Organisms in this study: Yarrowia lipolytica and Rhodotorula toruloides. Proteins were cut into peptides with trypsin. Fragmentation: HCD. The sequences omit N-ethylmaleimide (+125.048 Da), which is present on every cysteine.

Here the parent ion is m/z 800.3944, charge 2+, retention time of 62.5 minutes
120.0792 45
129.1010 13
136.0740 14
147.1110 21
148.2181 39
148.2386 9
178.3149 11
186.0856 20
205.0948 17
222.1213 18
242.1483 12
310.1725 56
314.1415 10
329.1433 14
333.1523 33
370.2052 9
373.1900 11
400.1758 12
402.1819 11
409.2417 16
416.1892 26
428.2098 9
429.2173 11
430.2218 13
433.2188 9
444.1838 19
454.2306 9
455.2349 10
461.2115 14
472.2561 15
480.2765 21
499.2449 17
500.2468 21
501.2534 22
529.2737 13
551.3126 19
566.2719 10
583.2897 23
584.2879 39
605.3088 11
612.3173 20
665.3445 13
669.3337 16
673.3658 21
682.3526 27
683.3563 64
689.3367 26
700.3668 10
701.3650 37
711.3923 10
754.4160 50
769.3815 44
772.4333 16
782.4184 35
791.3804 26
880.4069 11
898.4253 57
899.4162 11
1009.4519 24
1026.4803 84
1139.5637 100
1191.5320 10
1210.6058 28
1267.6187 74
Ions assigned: 147.1110 y1 | 310.1725 y2 | 409.2417 y3 | 480.2765 y4 | 551.3126 y5 | 682.3526 y6 | 769.3815 y7 | 898.4253 y8 | 1026.4803 y9 | 1139.5637 y10 | 1210.6058 y11 | 1267.6187 y12 | 205.0948 b2 | 333.1523 b3 | 461.2115 b5 | 1191.5320 b12 | 129.1010 y1-H2O | 880.4069 y8-H2O | 1009.4519 y9-NH3 | 689.3367 y13-H2O^2+ | 444.1838 b5-NH3 | 791.3804 parent-H2O^2+ | 186.0856 int. GQ | 242.1483 int. LQ | 314.1415 int. GQGA | 370.2052 int. QGAL | 120.0792 immonium F | 136.0740 immonium Y
Sequence: FGQGALQESMAAVYK
Probability: 99%
PTMs: none; Chemical formula: C71H110N18O22S; Calculated mass: 1598.7763 Da; Precursor mass error: -1.3 ppm; Bonds covered: 13 of 14; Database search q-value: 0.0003; Residues whose order the peaks leave open: F1-G2